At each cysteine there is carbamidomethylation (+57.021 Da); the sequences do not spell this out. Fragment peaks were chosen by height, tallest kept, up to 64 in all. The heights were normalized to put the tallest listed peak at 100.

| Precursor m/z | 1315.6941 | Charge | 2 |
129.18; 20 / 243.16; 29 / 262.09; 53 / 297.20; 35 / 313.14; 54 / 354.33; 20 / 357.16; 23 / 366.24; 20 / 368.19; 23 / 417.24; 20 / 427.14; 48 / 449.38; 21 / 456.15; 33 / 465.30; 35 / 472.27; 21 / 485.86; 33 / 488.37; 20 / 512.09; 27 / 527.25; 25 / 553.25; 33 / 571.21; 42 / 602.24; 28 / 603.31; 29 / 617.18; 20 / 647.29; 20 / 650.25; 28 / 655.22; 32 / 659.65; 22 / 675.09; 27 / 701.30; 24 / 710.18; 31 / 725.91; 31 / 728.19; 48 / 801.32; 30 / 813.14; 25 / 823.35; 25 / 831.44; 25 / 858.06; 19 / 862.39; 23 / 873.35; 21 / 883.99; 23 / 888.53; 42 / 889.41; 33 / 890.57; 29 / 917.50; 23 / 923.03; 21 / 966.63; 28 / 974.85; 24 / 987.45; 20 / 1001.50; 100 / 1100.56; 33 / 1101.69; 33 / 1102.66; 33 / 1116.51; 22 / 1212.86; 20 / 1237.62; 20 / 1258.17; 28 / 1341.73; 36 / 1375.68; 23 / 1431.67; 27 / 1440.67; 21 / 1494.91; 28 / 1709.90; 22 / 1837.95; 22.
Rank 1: ALQNVEGVEGEYQLVISQANLISR
Conf.: 90%
Theoretical neutral mass: 2629.3711 Da; Bond coverage: 11 of 23; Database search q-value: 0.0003; Source protein: Peptidase S8 and S53, subtilisin, kexin, sedolisin (Tery_4393, Q10WJ3); Observed mass: 2629.374 Da
What each peak is:
y9: 1001.50
b3: 313.14
y2: 262.09
b4: 427.14
y8: 888.53
y12: 1341.73
y20^2: 1102.66
y10: 1100.56
b6: 655.22
y7: 801.32
y5: 602.24
y3-18: 357.16
y4: 488.37

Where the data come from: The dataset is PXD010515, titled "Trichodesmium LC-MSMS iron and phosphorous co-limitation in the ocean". Sampled organism(s): Trichodesmium erythraeum IMS101. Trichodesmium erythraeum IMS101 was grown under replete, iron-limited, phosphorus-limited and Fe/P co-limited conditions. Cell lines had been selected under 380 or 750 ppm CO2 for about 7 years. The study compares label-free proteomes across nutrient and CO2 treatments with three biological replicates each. Conditions of this sample: strain: IMS101. The protein sample was treated with trypsin for digestion. Instrument = Orbitrap Fusion. Fragment tolerance: 0.5 m/z.